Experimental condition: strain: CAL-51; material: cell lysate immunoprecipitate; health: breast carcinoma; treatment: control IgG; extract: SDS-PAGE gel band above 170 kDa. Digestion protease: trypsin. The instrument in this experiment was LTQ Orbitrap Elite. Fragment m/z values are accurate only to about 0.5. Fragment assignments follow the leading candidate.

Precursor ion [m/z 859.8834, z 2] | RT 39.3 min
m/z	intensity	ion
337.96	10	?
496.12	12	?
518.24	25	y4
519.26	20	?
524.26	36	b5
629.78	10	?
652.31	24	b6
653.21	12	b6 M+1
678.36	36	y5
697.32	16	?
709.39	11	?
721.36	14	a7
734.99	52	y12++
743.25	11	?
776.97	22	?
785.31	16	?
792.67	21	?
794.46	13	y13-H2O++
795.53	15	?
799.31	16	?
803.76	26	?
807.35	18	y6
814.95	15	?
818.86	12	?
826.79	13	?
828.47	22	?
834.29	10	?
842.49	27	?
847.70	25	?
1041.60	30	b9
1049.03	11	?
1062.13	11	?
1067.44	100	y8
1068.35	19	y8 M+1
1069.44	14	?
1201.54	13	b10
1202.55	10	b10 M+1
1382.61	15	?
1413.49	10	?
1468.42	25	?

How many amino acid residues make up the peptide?
14 residues in total.

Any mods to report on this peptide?
Yes, it is modified: carbamidomethylation on C10 and carbamidomethylation on C13.

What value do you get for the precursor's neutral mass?
The m/z less the proton mass (1.00728), all multiplied by 2, is 1717.752 Da.

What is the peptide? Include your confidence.
IHSGEKPYEC(+57.02)PNC(+57.02)K, 99%

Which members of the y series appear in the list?
y4, y5, y6, y8 and y12.

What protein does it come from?
Zinc finger E-box-binding homeobox 1 (ZEB1, P37275), residues 261 to 274 (other genes whose proteins hold it: 1).

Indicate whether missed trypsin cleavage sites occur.
None.

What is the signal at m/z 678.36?
m/z 678.36 corresponds to y5, i.e. the last 5 residues (CPNCK), charge 1+.